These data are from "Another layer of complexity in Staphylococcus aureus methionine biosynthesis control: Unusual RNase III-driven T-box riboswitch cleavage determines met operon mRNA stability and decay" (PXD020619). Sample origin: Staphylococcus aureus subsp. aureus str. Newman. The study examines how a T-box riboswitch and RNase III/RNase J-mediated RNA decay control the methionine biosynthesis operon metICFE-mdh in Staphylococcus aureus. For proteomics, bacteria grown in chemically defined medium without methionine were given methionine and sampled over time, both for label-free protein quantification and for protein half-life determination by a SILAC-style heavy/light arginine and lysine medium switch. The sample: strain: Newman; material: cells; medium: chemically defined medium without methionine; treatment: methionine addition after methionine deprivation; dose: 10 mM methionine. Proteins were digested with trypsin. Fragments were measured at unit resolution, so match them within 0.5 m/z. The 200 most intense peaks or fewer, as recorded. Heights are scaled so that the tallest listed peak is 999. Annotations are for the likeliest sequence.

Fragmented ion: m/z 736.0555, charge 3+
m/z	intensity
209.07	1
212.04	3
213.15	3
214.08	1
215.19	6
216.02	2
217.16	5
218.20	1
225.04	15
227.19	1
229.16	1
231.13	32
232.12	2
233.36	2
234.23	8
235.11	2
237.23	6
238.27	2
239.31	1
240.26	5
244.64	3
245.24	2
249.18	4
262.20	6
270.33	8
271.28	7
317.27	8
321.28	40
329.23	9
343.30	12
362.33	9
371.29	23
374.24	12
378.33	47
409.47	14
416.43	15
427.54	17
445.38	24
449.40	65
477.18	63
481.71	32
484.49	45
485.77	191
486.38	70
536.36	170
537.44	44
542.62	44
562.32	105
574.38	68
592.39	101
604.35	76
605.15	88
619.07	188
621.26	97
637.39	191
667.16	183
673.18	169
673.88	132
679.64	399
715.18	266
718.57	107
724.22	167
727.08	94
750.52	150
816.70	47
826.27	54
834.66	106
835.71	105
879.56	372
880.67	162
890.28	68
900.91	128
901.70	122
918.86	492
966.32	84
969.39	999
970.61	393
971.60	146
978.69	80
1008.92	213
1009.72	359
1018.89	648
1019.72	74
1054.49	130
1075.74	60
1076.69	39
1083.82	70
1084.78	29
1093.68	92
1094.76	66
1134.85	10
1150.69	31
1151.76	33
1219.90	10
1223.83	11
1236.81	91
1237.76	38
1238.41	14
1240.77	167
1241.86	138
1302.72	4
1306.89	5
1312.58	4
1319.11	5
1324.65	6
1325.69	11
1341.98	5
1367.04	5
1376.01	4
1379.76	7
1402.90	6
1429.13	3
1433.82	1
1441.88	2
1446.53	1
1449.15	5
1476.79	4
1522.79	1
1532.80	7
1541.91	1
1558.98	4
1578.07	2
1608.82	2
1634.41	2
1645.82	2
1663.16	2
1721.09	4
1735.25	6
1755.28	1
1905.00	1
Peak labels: y9²⁺ at 485.77 | y10 at 1083.82 | y10²⁺ at 542.62 | y15²⁺ at 826.27 | y16²⁺ at 890.28 | y17²⁺ at 918.86 | y18²⁺ at 969.39 | y19²⁺ at 1018.89 | y19³⁺ at 679.64 | y20²⁺ at 1054.49 | b4 at 371.29 | b9²⁺ at 449.40 | b11²⁺ at 562.32 | b12 at 1236.81 | b12²⁺ at 619.07 | b13²⁺ at 667.16 | b14²⁺ at 724.22 | y19-H2O²⁺ at 1009.72 | b9-H2O at 879.56 | b9-H2O isotope at 880.67 | y10 isotope at 1084.78 | b12 isotope at 1237.76
Putative IDs:
- VAVTGQM[+15.9949]HGPELPNTIEVLGK (0.98)
Mods: oxidation on M7
Chemical formula: C96H160N26O31S
Theoretical neutral mass: 2205.1464 Da
Error: -0.8 ppm
Share of listed intensity explained: 52%
Bonds covered: 11 of 20
Protein: Glutamate--tRNA ligase (gltX, A6QEI0)
Residues: 453-473
Protein's organism: Staphylococcus aureus
Order taken from the database: M7-G9, P10-E11, T15-K21